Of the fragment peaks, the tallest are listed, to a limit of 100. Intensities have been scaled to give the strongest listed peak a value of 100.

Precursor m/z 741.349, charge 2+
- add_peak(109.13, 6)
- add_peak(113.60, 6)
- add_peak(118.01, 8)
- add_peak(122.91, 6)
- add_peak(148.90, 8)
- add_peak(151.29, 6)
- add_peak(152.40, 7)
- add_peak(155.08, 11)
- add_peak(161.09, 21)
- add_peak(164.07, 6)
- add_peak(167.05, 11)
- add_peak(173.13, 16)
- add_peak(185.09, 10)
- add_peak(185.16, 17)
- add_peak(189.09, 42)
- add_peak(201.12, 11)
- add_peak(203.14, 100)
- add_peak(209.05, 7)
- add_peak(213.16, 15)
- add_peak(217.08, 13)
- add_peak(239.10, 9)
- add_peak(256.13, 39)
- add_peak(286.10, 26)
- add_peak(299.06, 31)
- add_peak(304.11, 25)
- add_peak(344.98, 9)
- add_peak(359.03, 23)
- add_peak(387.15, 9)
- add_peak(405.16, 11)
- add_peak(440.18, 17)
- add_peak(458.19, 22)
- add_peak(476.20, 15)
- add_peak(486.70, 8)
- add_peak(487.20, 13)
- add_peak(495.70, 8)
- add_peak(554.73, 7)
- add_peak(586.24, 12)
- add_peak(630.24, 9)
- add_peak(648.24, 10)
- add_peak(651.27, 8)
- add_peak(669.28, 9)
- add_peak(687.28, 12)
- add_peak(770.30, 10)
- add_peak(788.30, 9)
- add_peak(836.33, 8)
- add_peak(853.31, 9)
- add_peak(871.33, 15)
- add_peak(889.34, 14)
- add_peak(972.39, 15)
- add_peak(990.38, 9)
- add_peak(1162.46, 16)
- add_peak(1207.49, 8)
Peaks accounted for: 161.09 [a_2] | 173.13 [internal TV-CO] | 185.16 [internal VL-CO] | 189.09 [b_2] | 201.12 [internal TV] | 203.14 [y_2] | 213.16 [internal VL] | 217.08 [internal DT] | 286.10 [b_3-H2O] | 304.11 [b_3] | 387.15 [b_4-H2O] | 405.16 [b_4] | 458.19 [b_5-H2O] | 476.20 [b_5] | 648.24 [b_7] | 788.30 [b_9-H2O]
Candidate: TSDTAGDGTTTATVLA (fairly confident, 90%)
Monoisotopic mass: 1480.6893 Da
Explained intensity: 47%
Bonds covered: 6 of 15
From protein: Chaperonin GroEL (groEL, A0A0K2G9S5)
Peptide ends: one end was not made by the enzyme

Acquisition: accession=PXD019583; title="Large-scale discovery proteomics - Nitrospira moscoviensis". Species sampled: Nitrospira moscoviensis. Recorded for this sample: run type: fraction series; strain: M-1; genome: NZ_CP011801.1; material: cells; medium: NOB mineral salts medium with nitrite; setting: membrane bioreactor, steady state; extract: soluble protein fraction, high pH reversed-phase fractionated; fraction: high pH fraction 1. The proteins had been digested by trypsin. MS/MS acquired on Q Exactive.